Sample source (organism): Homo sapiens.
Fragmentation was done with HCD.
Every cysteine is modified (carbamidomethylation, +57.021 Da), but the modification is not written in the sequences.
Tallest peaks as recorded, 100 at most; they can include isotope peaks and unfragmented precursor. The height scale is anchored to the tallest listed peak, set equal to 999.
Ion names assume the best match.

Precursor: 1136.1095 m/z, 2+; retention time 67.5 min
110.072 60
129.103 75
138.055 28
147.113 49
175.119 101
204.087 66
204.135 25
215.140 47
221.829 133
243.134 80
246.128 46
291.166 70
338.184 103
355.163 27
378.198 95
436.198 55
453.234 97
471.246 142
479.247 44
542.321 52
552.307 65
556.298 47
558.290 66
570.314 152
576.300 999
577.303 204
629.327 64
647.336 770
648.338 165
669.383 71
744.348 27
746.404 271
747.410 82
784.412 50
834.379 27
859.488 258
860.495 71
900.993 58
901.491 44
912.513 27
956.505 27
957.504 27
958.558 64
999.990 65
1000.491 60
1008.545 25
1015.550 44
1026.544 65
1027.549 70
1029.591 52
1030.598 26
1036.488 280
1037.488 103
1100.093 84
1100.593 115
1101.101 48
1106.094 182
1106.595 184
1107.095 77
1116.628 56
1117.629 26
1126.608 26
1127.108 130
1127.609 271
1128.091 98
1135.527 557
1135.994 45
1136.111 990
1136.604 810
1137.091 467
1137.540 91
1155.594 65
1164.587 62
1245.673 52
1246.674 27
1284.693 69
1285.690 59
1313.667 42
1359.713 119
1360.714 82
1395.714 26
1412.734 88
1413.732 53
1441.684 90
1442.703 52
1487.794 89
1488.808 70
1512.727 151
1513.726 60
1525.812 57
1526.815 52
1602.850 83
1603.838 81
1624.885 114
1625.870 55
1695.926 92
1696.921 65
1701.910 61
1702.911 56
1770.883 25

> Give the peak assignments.
576.300 y6 | 1136.111 precursor++ | 1136.604 precursor++ iso1 | 647.336 y7 | 1127.609 precursor-NH3++ | 746.404 y8 | 859.488 y9 | 577.303 y6 iso1 | 648.338 y7 iso1 | 570.314 b5 | 471.246 b4 | 1127.108 precursor-H2O++ | 1359.713 y14 | 1624.885 b15 | 453.234 b4-H2O | 378.198 y4 | 1695.926 b16 | 1487.794 y15 | 1412.734 b13 | 1602.850 y16 | 1360.714 y14 iso1 | 747.410 y8 iso1 | 243.134 b2 | 129.103 y1-H2O | 860.495 y9 iso1 | 669.383 b6 | 1488.808 y15 iso1 | 291.166 y3 | 1027.549 b9 iso1 | 558.290 y6-H2O | 1026.544 b9 | 1696.921 b16 iso1 | 552.307 b5-H2O | 1155.594 b10 | 958.558 y10 | 629.327 y7-H2O | 1701.910 y17 | 900.993 y18++ | 1525.812 b14 | 1116.628 y12 | 1702.911 y17 iso1 | 1413.732 b13 iso1 | 1526.815 b14 iso1 | 1029.591 y11 | 1245.673 y13 | 542.321 a5 | 784.412 b7 | 147.113 y1 | 215.140 a2 | 479.247 y5 | 901.491 y18++ iso1 | 1313.667 b12 | 1246.674 y13 iso1 | 912.513 b8 | 1117.629 y12 iso1 | 1030.598 y11 iso1 | 1395.714 b13-NH3 | 1008.545 b9-H2O | 204.135 y2

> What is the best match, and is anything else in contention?
1) ELLDVVDKNESAVIVAPTSSGK [99%]

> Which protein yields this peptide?
Probable ATP-dependent RNA helicase DDX60-like (DDX60L, Q5H9U9), residues 750 to 771; number of other genes with the same peptide: 1.

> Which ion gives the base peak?
m/z 576.300 is assigned as y6, that is, the last 6 residues (PTSSGK), charge 1+.